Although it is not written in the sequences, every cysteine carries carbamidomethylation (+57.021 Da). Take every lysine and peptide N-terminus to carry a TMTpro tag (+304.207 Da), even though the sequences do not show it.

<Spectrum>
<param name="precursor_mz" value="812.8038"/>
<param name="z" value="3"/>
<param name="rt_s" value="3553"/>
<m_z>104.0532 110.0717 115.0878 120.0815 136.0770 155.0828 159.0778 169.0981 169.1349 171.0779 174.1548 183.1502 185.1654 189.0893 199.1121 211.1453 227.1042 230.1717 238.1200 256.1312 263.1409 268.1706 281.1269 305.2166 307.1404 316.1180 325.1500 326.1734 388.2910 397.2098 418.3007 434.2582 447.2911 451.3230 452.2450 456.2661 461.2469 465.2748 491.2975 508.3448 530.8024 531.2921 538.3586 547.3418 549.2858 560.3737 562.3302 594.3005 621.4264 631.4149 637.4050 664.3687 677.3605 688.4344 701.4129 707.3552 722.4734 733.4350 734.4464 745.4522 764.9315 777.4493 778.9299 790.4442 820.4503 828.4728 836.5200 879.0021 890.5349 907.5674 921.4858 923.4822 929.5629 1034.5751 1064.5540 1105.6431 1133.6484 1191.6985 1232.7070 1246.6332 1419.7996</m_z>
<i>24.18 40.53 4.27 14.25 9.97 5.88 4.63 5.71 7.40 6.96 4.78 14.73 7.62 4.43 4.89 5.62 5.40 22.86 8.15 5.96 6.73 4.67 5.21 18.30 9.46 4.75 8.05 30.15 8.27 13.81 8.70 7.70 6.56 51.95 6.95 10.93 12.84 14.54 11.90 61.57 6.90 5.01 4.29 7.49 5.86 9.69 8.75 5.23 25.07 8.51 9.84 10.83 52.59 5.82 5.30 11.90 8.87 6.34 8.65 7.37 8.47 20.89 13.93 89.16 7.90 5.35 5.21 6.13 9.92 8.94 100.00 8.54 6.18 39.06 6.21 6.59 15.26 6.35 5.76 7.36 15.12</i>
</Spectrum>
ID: WADLMLVAPLDANTLGK
How sure: 0.99
Lower-ranked matches: none in contention
Chemical formula: C99[13C]14H184N22[15N]4O30S | Intensity explained: 55% | Backbone bonds with an ion: 14 of 16 | Organism: Mus musculus | Neutral mass: 2435.390 Da
Fragment ions: y1 (451.3230), y2 (508.3448), y3 (621.4264), y4 (722.4734), y5 (836.5200), y6 (907.5674), y9 (1232.7070), b1 (491.2975), b2 (562.3302), b3 (677.3605), b4 (790.4442), b5 (921.4858), b6 (1034.5751), b7 (1133.6484), y6-NH3 (890.5349), a7 (1105.6431), int(AP) (169.0981), int(PL-CO) (183.1502), int(PL) (211.1453), int(PLD) (326.1734), int(APLD) (397.2098), M immonium (104.0532), whole tag (305.2166)

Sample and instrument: Sampled organism(s): Mus musculus. Experimental condition: material: medial prefrontal cortex. For digestion, trypsin was used. Acquisition was done on Orbitrap Fusion Lumos.